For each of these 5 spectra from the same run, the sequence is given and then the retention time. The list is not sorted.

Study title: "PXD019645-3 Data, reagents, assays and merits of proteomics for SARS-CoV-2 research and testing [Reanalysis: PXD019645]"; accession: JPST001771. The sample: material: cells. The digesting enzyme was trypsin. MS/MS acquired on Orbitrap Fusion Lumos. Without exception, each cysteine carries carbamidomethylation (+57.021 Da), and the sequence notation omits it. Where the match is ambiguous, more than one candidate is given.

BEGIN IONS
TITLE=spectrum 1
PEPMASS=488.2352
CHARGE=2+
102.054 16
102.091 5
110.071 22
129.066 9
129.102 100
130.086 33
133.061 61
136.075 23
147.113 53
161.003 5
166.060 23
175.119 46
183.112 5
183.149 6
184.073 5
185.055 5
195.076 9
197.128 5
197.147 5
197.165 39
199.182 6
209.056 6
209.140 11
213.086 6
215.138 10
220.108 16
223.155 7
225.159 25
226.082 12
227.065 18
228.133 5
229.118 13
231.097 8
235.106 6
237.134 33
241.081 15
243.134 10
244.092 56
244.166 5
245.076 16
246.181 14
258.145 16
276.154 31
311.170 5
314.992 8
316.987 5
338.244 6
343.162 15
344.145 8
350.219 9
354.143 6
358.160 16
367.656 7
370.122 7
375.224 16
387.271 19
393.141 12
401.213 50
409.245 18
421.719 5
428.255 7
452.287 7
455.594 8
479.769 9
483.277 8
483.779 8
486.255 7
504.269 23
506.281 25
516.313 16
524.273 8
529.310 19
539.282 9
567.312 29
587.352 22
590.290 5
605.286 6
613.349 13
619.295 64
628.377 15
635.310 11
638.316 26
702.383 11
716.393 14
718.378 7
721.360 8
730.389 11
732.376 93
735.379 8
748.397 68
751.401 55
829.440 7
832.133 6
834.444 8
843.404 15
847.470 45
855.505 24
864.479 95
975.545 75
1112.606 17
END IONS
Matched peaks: y(1) +K at 147.11; y(2) +E at 276.15; y(3) +V at 375.22; y(4) +E at 504.27; y(5) +D at 619.30; y(6) +L at 732.38; b(2) +DQ at 244.09; y(1)-H2O at 129.10; y(1)-NH3 at 130.09; y(2)-H2O at 258.15; y(4)-H2O at 486.26; y(7)-NH3 at 843.40; y(7)-H2O(2+) at 421.72; b(2)-H2O at 226.08; b(2)-NH3 at 227.07; DEV internal at 344.15; LDE internal at 358.16; immonium E at 102.05
Plausible peptides:
1. DQLDEVEK: firm, 99%
Recorded at 5.7 min

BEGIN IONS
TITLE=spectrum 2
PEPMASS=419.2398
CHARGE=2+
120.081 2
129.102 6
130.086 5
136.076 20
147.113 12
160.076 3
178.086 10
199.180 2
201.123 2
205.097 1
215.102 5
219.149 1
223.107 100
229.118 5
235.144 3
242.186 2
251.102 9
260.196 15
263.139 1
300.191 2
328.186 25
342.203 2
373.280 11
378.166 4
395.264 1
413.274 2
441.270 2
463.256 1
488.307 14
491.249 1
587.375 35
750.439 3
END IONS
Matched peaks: y(1) +K at 147.11; y(2) +L at 260.20; y(3) +L at 373.28; y(4) +D at 488.31; y(5) +V at 587.38; y(6) +Y at 750.44; b(2) +SY at 251.10; y(1)-H2O at 129.10; y(1)-NH3 at 130.09; y(2)-H2O at 242.19; a(2) at 223.11; DL-CO internal at 201.12; VD internal at 215.10; DL internal at 229.12; YV-CO internal at 235.14; YV internal at 263.14; VDL internal at 328.19; DLL internal at 342.20; YVD internal at 378.17; VDLL internal at 441.27; YVDL internal at 491.25; immonium Y at 136.08
Plausible peptides:
1. SYVDLLK: firm, 99%
Recorded at 10.3 min

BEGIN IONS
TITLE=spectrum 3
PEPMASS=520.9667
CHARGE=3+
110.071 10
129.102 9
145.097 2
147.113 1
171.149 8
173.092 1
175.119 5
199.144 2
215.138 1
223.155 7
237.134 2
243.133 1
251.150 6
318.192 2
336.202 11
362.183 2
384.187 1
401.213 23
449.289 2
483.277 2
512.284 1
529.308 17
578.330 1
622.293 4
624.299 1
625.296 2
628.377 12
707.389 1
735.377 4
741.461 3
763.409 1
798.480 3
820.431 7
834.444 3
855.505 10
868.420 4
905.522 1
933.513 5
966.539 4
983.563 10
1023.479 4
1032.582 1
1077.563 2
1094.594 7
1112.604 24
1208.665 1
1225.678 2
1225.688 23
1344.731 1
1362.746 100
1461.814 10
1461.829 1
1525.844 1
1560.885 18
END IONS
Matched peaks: y(1) +R at 175.12; y(3) +PE at 401.21; y(4) +K at 529.31; y(5) +V at 628.38; y(6) +L at 741.46; y(7) +G at 798.48; y(8) +G at 855.51; y(9) +Q at 983.56; y(10) +E at 1112.60; y(11) +I at 1225.69; y(12) +H at 1362.75; y(13) +V at 1461.81; b(2) +VV at 199.14; b(3) +H at 336.20; b(4) +I at 449.29; b(5) +E at 578.33; b(7) +QG at 763.41; b(8) +G at 820.43; b(9) +L at 933.51; b(10) +V at 1032.58; y(3)-NH3 at 384.19; y(4)-NH3 at 512.28; y(9)-NH3 at 966.54; y(9)-H2O(2+) at 483.28; y(10)-H2O at 1094.59; y(11)-NH3 at 1208.67; y(12)-H2O at 1344.73; b(3)-H2O at 318.19; a(2) at 171.15; a(9) at 905.52; precursor at 1560.89; IE-CO internal at 215.14; HI-CO internal at 223.16; VH internal at 237.13; IE internal at 243.13; HI internal at 251.15; immonium H at 110.07
Plausible peptides:
1. VVHIEQGGLVKPER: firm, 99%
Recorded at 5.7 min

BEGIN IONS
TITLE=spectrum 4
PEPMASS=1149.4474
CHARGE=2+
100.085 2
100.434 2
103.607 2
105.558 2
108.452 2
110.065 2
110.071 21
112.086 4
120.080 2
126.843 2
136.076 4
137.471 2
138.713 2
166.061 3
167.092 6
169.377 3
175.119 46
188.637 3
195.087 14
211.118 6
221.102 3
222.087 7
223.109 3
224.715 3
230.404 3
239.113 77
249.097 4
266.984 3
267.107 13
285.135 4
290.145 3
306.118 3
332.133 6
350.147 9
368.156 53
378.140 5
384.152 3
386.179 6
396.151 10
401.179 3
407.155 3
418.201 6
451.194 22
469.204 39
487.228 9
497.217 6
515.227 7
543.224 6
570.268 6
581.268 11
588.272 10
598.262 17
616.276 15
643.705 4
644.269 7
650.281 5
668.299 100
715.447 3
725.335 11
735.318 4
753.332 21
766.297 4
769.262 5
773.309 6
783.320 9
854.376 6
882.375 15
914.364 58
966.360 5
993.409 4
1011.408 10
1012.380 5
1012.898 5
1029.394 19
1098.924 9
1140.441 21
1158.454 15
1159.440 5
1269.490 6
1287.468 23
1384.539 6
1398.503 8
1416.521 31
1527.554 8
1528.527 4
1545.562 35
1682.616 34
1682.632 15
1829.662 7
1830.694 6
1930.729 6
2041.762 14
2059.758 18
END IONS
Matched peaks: y(1) +R at 175.12; y(2) +D at 290.15; y(3) +Q at 418.20; y(4) +Y at 581.27; y(5) +S at 668.30; y(6) +D at 783.32; y(7) +M at 914.36; y(8) +D at 1029.39; y(9) +E at 1158.45; y(10) +E at 1287.47; y(11) +E at 1416.52; y(12) +E at 1545.56; y(13) +H at 1682.62; y(14) +F at 1829.66; y(15) +T at 1930.73; y(16) +E at 2059.76; y(17)(2+) +H at 1098.92; b(2) +TH at 239.11; b(3) +E at 368.16; b(4) +T at 469.20; b(5) +F at 616.28; b(6) +H at 753.33; b(7) +E at 882.38; b(8) +E at 1011.41; b(9) +E at 1140.44; b(10) +E at 1269.49; b(11) +D at 1384.54; y(3)-NH3 at 401.18; y(5)-H2O at 650.28; y(6)-NH3 at 766.30; y(8)-NH3 at 1012.38; y(11)-H2O at 1398.50; y(12)-H2O at 1527.55; y(12)-NH3 at 1528.53; y(16)-H2O at 2041.76; b(2)-H2O at 221.10; b(3)-H2O at 350.15; b(4)-H2O at 451.19; b(5)-H2O at 598.26; b(6)-H2O at 735.32; b(8)-H2O at 993.41; a(2) at 211.12; a(6) at 725.34; a(7) at 854.38; HE-H2O internal at 249.10; HE internal at 267.11; FH internal at 285.14; HEE-H2O internal at 378.14; TFH internal at 386.18; HEE internal at 396.15; YQD internal at 407.16; HETF internal at 515.23; immonium H at 110.07; immonium R-NH3 at 112.09; immonium F at 120.08; immonium Y at 136.08
Plausible peptides:
1. THETFHEEEEDMDSYQDR: firm, 99%
Recorded at 5.9 min

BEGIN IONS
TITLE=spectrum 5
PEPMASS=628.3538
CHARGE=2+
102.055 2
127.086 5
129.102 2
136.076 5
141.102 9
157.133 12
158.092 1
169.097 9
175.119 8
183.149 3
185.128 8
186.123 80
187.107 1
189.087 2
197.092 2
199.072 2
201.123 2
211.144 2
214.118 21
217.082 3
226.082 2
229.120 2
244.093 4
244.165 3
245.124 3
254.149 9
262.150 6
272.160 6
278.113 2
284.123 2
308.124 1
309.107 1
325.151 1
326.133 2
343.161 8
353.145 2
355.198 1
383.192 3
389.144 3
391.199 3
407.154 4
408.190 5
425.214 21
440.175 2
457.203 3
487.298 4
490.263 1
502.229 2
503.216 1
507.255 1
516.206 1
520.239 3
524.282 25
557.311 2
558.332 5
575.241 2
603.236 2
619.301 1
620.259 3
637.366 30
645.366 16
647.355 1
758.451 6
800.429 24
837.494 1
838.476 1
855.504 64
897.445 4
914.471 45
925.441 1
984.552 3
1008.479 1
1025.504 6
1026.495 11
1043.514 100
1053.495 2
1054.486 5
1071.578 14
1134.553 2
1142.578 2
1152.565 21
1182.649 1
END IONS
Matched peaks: y(1) +R at 175.12; y(4) +AQL at 487.30; y(5) +A at 558.33; y(6) +S at 645.37; y(7) +L at 758.45; y(8) +P at 855.50; y(9) +E at 984.55; y(10) +S at 1071.58; b(2) +AL at 185.13; b(3) +S at 272.16; y(1)-NH3 at 158.09; y(8)-H2O at 837.49; y(8)-NH3 at 838.48; b(3)-H2O at 254.15; b(4)-H2O at 383.19; a(2) at 157.13; a(3) at 244.17; immonium E at 102.06
Plausible peptides:
1. ALSEPLSAAQLR: firm, 99%
Recorded at 9.5 min